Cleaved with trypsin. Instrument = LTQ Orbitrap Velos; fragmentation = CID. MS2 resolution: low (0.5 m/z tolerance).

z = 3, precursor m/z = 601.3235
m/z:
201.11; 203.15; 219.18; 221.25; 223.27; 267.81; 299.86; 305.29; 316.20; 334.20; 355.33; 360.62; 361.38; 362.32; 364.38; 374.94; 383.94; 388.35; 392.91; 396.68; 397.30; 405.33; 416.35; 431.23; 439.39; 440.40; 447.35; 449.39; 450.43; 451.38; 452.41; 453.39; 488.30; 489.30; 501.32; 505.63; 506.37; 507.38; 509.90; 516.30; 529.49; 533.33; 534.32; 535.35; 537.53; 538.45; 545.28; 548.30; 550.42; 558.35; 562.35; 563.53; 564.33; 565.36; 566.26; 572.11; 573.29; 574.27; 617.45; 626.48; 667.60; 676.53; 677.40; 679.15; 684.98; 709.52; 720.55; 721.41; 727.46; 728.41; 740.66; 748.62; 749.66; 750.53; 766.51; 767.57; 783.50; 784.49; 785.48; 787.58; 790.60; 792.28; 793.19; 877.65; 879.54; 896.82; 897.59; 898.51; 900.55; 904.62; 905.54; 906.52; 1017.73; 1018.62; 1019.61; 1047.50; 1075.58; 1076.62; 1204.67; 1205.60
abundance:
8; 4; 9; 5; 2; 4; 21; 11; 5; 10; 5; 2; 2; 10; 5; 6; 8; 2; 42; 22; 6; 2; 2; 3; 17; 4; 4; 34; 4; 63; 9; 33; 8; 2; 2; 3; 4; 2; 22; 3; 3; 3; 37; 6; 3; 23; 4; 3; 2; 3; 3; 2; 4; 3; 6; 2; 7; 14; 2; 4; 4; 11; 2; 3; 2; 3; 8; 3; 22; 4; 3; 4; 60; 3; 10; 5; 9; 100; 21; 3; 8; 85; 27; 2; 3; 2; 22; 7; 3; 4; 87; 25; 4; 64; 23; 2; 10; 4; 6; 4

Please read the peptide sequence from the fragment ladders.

Since the precursor at m/z 601.3235 has charge 3+, its neutral mass is 1800.949 Da.

y series, read from the C-terminus, beginning at water plus a proton (19.018):
y1 451.38: +432.36 = K(+304.21)
y3 727.46: +276.08 = perhaps E + F, or E + M(+15.99), or L/I + Y (order unknown)
y4 784.49: +57.03 = G
y5 897.59: +113.10 = L/I
How far from the last y ion to MH+? 904.37 = a gap (residues unknown)

b ions read from the N-terminal end; the starting point is a proton (1.007):
b1 362.32: +361.31 = G with the terminal +304.21
b3 574.27: +211.95 = perhaps D + P, or L/I + V (order unknown)
b ion 905.54: +331.27 = a gap (residues unknown)
b ion 1018.62: +113.08 = L/I
b ion 1075.58: +56.96 = G
b ion 1204.67: +129.09 = E
From the last b ion up to MH+ less water: 579.28 = perhaps F + K(+304.21), or K(+304.21) + M(+15.99) (order unknown)

The complement of y 451.38 lies 146.91 from b 1204.67: a mass that would fit F, or M(+15.99)

Partial sequence: (itraq8)-G(211.95 Da)(331.27 Da)LGE(146.91 Da)K(itraq8). L = Leu or Ile.

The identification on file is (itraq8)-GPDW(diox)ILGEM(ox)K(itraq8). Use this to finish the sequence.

PD accounts for the 211.95 gap (calc. 212.080).
W(diox)I accounts for the 331.27 gap (calc. 331.153).
M(ox) accounts for the 146.91 gap (calc. 147.035).
The peptide's calculated mass is 1800.954 Da.

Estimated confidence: 90%
Peaks accounted for:
- y1, 451.38
- y2²⁺, 299.86
- y3, 727.46
- y4, 784.49
- y4²⁺, 392.91
- y5, 897.59
- y5²⁺, 449.39
- b1, 362.32
- b3, 574.27
- b5, 905.54
- b5²⁺, 453.39
- b6, 1018.62
- b6²⁺, 509.90
- b7, 1075.58
- b7²⁺, 538.45
- b8, 1204.67
- b9²⁺, 676.53
- y4-H2O, 766.51
- y1 13C, 452.41
- y3 13C, 728.41
- y4-H2O 13C, 767.57
- y4 13C, 785.48
- y5 13C, 898.51
- b5 13C, 906.52
- b6 13C, 1019.61
- b7 13C, 1076.62
- b8 13C, 1205.60